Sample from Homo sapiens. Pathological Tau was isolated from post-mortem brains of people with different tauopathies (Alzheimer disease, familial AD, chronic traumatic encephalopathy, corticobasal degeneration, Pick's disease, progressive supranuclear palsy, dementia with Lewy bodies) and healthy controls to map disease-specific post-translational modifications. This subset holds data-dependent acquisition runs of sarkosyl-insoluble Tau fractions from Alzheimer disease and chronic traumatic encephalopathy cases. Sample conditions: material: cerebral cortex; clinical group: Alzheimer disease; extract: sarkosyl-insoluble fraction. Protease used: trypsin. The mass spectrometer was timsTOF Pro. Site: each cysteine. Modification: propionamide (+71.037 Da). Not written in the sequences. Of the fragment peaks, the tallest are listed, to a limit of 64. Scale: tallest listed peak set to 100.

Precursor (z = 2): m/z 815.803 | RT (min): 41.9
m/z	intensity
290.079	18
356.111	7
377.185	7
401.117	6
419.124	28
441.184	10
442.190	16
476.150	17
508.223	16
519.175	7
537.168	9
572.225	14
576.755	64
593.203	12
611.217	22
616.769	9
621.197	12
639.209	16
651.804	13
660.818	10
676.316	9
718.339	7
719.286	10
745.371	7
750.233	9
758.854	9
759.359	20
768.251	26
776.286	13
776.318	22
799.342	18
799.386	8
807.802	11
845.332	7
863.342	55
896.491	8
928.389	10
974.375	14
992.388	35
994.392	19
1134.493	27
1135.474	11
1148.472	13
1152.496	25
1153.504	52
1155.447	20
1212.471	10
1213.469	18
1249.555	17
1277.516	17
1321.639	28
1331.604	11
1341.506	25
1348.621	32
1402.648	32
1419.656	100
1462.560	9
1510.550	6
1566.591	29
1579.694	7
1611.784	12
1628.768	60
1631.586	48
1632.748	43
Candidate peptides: {"CDEGYESGFMM[+15.9949]M[+15.9949]K": "90%"}
PTMs: oxidation on M11 and oxidation on M12
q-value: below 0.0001
Measured neutral mass: 1629.591 Da
Order taken from the database: C1-D2, M11-K13
Assigned peaks: y7+ = 863.34, y8+ = 992.39, b3+ = 419.12, b6+ = 768.25, y11+ = 1341.51, a5+ = 611.22, y6+ = 776.32, y9+ = 1155.45, b2+ = 290.08, y7-CH4SO+ = 799.34, y11-CH4SO+ = 1277.52, b4+ = 476.15, b5+ = 639.21, y4-CH4SO+ = 508.22, y8-H2O+ = 974.38, y4+ = 572.23, y10-CH4SO+ = 1148.47, b5-H2O+ = 621.20, y10+ = 1212.47, y5+ = 719.29, y3+ = 441.18, y8-CH4SO+ = 928.39, b6-H2O+ = 750.23, y7-H2O+ = 845.33, y3-CH4SO+ = 377.19, b3-H2O+ = 401.12